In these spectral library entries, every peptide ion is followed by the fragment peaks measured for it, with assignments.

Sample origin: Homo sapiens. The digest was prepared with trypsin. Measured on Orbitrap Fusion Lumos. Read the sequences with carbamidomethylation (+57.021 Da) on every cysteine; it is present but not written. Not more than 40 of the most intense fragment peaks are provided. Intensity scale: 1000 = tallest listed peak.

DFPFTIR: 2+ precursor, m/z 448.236
    102.055 : 22
    104.053 : 27
    110.071 : 123
    117.807 : 21
    120.080 : 397 F immonium
    129.102 : 64
    130.065 : 94
    136.075 : 152
    143.118 : 32
    147.112 : 42
    152.219 : 25
    158.092 : 58 y1-NH3
    169.061 : 38
    170.059 : 35
    175.086 : 99
    175.119 : 212 y1
    178.193 : 59
    183.112 : 43
    187.071 : 91
    217.097 : 60
    217.134 : 150 internal FP-CO
    223.110 : 30
    235.107 : 941 a2
    245.128 : 71 internal FP
    246.127 : 90
    263.103 : 44 b2
    271.174 : 35 y2-NH3
    274.120 : 56
    288.202 : 42 y2
    308.182 : 40 y5-H2O++
    317.189 : 430 y5++
    346.177 : 70 internal PFT
    351.205 : 83
    376.192 : 41
    389.251 : 341 y3
    431.204 : 45
    492.519 : 32
    536.319 : 535 y4
    616.347 : 44 y5-NH3
    633.372 : 1000 y5
Confidence: 99%

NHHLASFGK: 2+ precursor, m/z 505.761
    110.071 : 770 H immonium
    120.080 : 114 F immonium
    129.102 : 660 y1-H2O
    130.086 : 257 y1-NH3
    147.112 : 424 y1
    175.118 : 113
    186.124 : 119 y2-H2O
    204.134 : 496 y2
    224.113 : 123 a2
    225.121 : 86
    226.118 : 131
    235.082 : 529 b2-NH3
    235.118 : 146
    251.150 : 124 internal HL
    252.109 : 1000 b2
    262.140 : 235
    351.202 : 179 y3
    359.155 : 102
    371.157 : 183 b3-H2O
    377.167 : 272
    380.211 : 141 y7++
    389.166 : 212 b3
    438.235 : 209 y4
    448.739 : 158 y8++
    453.733 : 303
    479.730 : 121
    487.250 : 213
    488.245 : 264
    488.740 : 189
    496.252 : 201
    497.251 : 467 p-NH3++
    502.255 : 121 b4
    509.272 : 309 y5
    543.317 : 121
    573.298 : 160
    613.309 : 97
    622.356 : 441 y6
    710.390 : 146
    759.414 : 902 y7
    872.448 : 159
Confidence: 99%

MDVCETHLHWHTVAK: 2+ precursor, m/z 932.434
    218.150 : 627 y2
    247.075 : 982 b2
    317.218 : 650 y3
    346.143 : 476 b3
    369.225 : 414
    410.240 : 520
    418.268 : 1000 y4
    509.309 : 749
    555.326 : 944 y5
    723.811 : 326 b11++
    741.404 : 660 y6
    752.322 : 586
    759.869 : 288 y12++
    765.324 : 979 b12-H2O++
    774.325 : 383 b12++
    788.362 : 270
    809.406 : 750 y13++
    809.888 : 587
    814.864 : 479 b13-H2O++
    845.328 : 405 a7
    855.313 : 432 b7-H2O
    859.386 : 586 b14++
    873.322 : 456 b7
    878.464 : 933 y7
    914.443 : 369
    923.434 : 488 p-H2O++
    923.942 : 820 p-H2O++ M+1
    958.407 : 330
    964.417 : 312
    986.410 : 752 b8
    991.551 : 498 y8
    1095.468 : 344 a9
    1123.475 : 917 b9
    1128.604 : 560 y9
    1229.666 : 524 y10
    1265.583 : 261
    1309.546 : 583 b10
    1358.708 : 297 y11
    1446.614 : 408 b11
    1518.735 : 278 y12
Confidence: 99%